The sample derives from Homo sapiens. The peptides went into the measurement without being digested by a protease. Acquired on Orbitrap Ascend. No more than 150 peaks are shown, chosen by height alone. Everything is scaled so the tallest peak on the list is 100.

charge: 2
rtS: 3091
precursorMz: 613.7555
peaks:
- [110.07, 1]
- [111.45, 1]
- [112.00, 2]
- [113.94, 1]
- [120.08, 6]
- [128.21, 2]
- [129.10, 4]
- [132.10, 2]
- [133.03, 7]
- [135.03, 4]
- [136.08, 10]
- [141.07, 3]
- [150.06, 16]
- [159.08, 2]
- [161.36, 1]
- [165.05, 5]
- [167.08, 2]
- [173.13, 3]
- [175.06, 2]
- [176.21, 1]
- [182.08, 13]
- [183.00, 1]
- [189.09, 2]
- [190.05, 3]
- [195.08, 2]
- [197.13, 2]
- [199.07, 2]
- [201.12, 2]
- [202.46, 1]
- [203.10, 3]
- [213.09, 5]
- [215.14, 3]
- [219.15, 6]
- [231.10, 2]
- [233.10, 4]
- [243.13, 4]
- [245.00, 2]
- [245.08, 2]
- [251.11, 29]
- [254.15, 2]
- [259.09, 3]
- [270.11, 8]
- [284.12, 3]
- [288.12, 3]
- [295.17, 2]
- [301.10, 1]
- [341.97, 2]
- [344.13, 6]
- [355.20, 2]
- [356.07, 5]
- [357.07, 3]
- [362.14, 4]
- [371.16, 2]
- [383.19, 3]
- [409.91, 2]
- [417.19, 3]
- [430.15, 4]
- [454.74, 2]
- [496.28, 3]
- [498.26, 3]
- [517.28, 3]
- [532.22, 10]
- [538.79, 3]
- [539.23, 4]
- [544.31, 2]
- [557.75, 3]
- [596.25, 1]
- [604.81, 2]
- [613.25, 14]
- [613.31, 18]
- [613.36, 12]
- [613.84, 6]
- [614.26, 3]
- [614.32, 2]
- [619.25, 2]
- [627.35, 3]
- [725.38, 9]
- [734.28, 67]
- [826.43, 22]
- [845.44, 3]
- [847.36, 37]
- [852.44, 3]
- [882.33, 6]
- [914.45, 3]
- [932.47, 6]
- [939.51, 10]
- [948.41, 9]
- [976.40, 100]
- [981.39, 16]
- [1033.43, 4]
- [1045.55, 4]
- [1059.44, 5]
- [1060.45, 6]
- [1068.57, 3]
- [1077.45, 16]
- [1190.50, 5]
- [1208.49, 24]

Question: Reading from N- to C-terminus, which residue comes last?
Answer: The residue is methionine (M).

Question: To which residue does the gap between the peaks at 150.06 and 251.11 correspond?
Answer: gap=101.05; residue=threonine (T); residue mass=101.05

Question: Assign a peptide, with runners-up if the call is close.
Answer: REMDSDIETM (99%)

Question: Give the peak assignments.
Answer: 150.06 is y(1), 203.10 is int ET-CO, 213.09 is int ET-H2O, 215.14 is int IE-CO, 231.10 is int ET, 233.10 is y(2)-H2O, 243.13 is int IE, 251.11 is y(2), 362.14 is y(3)-H2O, 417.19 is b(3), 532.22 is b(4), 539.23 is b(9)^2+, 619.25 is b(5), 734.28 is b(6), 847.36 is b(7), 948.41 is a(8), 976.40 is b(8), 1059.44 is b(9)-H2O, 1077.45 is b(9)
Further peaks fit a co-eluting peptide: ASEITSKGASLY (2+, m/z 613.82): 159.08 is b(2), 182.08 is y(1), 288.12 is b(3), 295.17 is y(2), 725.38 is y(7), 826.43 is y(8), 845.44 is b(9), 932.47 is b(10), 939.51 is y(9), 1045.55 is b(11)